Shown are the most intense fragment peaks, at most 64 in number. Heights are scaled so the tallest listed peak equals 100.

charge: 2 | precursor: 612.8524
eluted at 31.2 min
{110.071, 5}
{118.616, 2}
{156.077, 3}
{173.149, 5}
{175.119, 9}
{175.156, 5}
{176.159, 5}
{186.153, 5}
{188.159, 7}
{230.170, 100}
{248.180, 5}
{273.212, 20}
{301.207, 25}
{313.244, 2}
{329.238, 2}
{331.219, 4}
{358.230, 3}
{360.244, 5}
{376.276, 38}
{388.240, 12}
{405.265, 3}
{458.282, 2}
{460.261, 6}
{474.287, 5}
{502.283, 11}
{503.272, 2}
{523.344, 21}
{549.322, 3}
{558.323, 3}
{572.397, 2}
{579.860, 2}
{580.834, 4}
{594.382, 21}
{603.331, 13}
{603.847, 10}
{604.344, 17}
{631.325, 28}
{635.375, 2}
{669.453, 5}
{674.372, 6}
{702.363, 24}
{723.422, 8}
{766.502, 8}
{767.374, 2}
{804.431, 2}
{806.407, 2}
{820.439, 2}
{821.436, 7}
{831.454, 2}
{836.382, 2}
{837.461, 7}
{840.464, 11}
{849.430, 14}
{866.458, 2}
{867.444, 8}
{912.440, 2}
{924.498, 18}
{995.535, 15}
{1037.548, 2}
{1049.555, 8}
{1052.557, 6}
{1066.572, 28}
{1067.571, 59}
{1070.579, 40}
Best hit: [TMT6plex]-ASNEAFK[TMT6plex], 0.99
Formula: C49[13C]8H91N11[15N]2O16; Mass error: -1.1 ppm; Matched intensity: 59%; Bond coverage: 6 of 6; Precursor neutral mass: 1223.690 Da; Cleavage: one end was not made by the enzyme; Stretches of unproven order: none
Fragment matches:
376.276: y1
523.344: y2
594.382: y3
723.422: y4
837.461: y5
924.498: y6
301.207: b1
388.240: b2
502.283: b3
631.325: b4
702.363: b5
849.430: b6
820.439: y5-NH3
273.212: a1
360.244: a2
474.287: a3
603.331: a4
674.372: a5
821.436: a6
603.847: prec-H2O++
604.344: prec-NH3++
230.170: intact tag

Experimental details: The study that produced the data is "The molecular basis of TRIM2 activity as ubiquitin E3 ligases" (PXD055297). The study's record names Homo sapiens and Mus musculus. Sample conditions: method: TMT isobaric labelling, high pH reversed-phase fractionation, nanoLC-MS/MS DDA; fraction: fraction 10. Cleaved with trypsin. Precursor fragmentation: HCD.